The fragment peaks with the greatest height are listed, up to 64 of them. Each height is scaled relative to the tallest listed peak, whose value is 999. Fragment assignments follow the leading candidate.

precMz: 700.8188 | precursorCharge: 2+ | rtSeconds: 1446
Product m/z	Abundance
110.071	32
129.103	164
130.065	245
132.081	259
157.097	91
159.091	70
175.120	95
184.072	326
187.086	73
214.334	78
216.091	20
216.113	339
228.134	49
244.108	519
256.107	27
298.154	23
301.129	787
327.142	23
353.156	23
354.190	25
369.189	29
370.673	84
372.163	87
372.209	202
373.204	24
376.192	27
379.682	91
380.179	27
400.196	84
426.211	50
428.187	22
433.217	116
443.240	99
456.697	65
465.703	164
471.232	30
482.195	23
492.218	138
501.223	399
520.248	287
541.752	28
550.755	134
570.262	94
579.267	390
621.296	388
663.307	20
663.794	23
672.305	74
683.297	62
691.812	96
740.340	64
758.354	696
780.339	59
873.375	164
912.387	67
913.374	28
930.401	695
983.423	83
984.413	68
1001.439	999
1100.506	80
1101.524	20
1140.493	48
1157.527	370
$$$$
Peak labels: 175.12 y1 +R, 376.19 y4 +GGS, 433.22 y5 +G, 520.25 y6 +S, 621.30 y7 +T, 758.35 y8 +H, 379.68 y8++, 873.38 y9 +D, 930.40 y10 +G, 465.70 y10++, 1001.44 y11 +A, 501.22 y11++, 1100.51 y12 +V, 550.76 y12++, 1157.53 y13 +G, 579.27 y13++, 672.31 y14++ +W, 244.11 b2 +GW, 301.13 b3 +G, 400.20 b4 +V, 471.23 b5 +A, 780.34 b8 +GDH, 740.34 y8-H2O, 370.67 y8-H2O++, 428.19 y9-H2O++, 912.39 y10-H2O, 913.37 y10-NH3, 456.70 y10-H2O++, 983.42 y11-H2O, 984.41 y11-NH3, 492.22 y11-H2O++, 541.75 y12-H2O++, 1140.49 y13-NH3, 570.26 y13-H2O++, 663.31 y14-H2O++, 663.79 y14-NH3++, 216.11 a2, 443.24 a5, 691.81 p-H2O++, 129.10 int GV-CO, 157.10 int GV, 228.13 int GVA, 110.07 imm(H), 159.09 imm(W)
Sequence: GWGVAGDHTSGGGSR (secure)
Formula: C57H85N21O21 | Monoisotopic mass: 1399.6229 Da | Explained intensity: 84% | Cleavages seen: 12 of 14 | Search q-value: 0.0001 | Source protein: Peptidoglycan-recognition protein (DPMN_056893, A0A9D4CSJ6) | Protein's organism: Dreissena polymorpha | Residues the ladder does not order: G12-S14

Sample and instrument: Sample species: Dreissena polymorpha. Proteolytic enzyme: trypsin. Run on Q Exactive HF.